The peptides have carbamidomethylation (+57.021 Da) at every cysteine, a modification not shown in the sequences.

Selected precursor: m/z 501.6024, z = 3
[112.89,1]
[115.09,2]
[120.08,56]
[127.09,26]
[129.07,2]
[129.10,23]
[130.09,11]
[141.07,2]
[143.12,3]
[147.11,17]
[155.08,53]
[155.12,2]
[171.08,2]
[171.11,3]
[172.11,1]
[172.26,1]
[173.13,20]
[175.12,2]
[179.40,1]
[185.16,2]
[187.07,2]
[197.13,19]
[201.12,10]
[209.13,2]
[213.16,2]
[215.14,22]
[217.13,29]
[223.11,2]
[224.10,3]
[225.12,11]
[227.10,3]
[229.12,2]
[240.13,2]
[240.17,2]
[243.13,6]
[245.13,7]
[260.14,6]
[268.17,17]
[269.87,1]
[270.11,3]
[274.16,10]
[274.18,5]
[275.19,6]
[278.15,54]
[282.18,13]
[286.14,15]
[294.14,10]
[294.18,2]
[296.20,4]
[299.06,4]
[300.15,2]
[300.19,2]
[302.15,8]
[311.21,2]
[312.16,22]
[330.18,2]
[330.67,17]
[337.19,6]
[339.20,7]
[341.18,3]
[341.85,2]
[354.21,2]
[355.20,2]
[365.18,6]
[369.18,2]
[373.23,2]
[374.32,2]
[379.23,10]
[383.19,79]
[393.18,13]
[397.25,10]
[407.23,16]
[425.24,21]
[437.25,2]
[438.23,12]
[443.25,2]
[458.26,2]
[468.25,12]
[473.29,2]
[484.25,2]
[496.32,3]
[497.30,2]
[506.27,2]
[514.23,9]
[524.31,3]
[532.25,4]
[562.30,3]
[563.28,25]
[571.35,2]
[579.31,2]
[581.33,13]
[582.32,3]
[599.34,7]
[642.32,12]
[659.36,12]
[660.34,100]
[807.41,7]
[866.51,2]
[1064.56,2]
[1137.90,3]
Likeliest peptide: ELSLVGPFPGLN(+0.98)MK, probability 99%
Elemental formula: C69H111N15O20S
Matched intensity: 73%
Residues the ladder does not order: E1-L2, S3-L4, V5-G6
Peak annotations: 120.08 imm. F; 127.09 internal-GP-CO; 129.10 y1-H2O; 130.09 y1-NH3; 143.12 internal-GL-CO; 147.11 y1; 155.08 internal-GP; 171.11 internal-GL; 173.13 internal-LS-CO; 185.16 internal-LV-CO; 201.12 internal-LS; 213.16 internal-LV; 215.14 a2; 217.13 internal-PF-CO; 225.12 b2-H2O; 229.12 internal-LN(+0.98); 243.13 b2; 245.13 internal-PF; 260.14 y2-H2O; 268.17 internal-PGL; 278.15 y2; 286.14 internal-GLN(+0.98); 302.15 internal-GPF; 312.16 b3-H2O; 330.67 y6 2+; 383.19 internal-PGLN(+0.98); 393.18 y3; 425.24 b4-H2O; 443.25 b4; 506.27 y4; 514.23 internal-PGLN(+0.98)M; 524.31 b5-H2O; 563.28 y5; 571.35 a6; 581.33 b6-H2O; 599.34 b6; 660.34 y6; 807.41 y7

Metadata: The material is from Homo sapiens. Protein cleavage by trypsin. Note that fragmentation was by HCD.